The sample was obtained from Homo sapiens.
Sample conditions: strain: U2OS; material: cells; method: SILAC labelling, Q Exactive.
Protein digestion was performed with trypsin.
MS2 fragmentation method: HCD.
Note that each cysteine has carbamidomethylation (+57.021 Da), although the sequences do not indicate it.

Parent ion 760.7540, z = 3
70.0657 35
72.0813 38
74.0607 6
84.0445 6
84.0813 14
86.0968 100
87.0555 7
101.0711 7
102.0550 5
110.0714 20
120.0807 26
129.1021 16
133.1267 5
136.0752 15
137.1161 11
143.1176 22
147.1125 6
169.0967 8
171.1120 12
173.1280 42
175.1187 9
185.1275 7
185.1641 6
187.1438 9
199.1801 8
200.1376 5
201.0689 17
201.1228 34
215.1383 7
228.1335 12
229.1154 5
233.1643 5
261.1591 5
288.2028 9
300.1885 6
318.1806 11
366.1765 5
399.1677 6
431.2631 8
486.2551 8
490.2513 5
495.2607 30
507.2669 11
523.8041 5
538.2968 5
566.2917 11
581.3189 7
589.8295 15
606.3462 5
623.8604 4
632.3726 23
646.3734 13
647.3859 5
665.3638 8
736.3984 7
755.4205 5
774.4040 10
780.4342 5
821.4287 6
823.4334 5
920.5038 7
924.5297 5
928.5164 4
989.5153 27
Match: SIVEHVASKLNIPATNVFANR [99%]
Mods: none
Formula: C101H166N30O30
Calculated monoisotopic mass: 2279.2386 Da
Mass error: +0.7 ppm
Cleavages seen: 11 of 20
Species: Homo sapiens
Neutral mass: 2279.240 Da
Peak labels:
70.0657 35 Imm-P
72.0813 38 Imm-V
74.0607 6 Imm-T
84.0445 6 Imm-E-H2O
84.0813 14 Imm-K-NH3
86.0968 100 Imm-L/I
87.0555 7 Imm-N
101.0711 7 ?
102.0550 5 Imm-E
110.0714 20 Imm-H
120.0807 26 Imm-F
129.1021 16 ?
133.1267 5 ?
136.0752 15 ?
137.1161 11 ?
143.1176 22 internal VA-CO
147.1125 6 ?
169.0967 8 internal PA
171.1120 12 internal VA
173.1280 42 a(2)
175.1187 9 y(1)
185.1275 7 ?
185.1641 6 ?
187.1438 9 ?
199.1801 8 ?
200.1376 5 internal LN-CO
201.0689 17 ?
201.1228 34 b(2)
215.1383 7 ?
228.1335 12 internal LN
229.1154 5 ?
233.1643 5 ?
261.1591 5 ?
288.2028 9 ?
300.1885 6 b(3)
318.1806 11 internal VFA
366.1765 5 internal VEH
399.1677 6 ?
431.2631 8 ?
486.2551 8 y(9)-H2O++
490.2513 5 ?
495.2607 30 y(9)++
507.2669 11 y(4)
523.8041 5 b(10)-H2O++
538.2968 5 a(5)
566.2917 11 b(5)
581.3189 7 b(11)-NH3++
589.8295 15 b(11)++
606.3462 5 ?
623.8604 4 ?
632.3726 23 ?
646.3734 13 b(12)++
647.3859 5 ?
665.3638 8 b(6)
736.3984 7 b(7)
755.4205 5 ?
774.4040 10 ?
780.4342 5 ?
821.4287 6 y(7)
823.4334 5 b(8)
920.5038 7 ?
924.5297 5 ?
928.5164 4 ?
989.5153 27 y(9)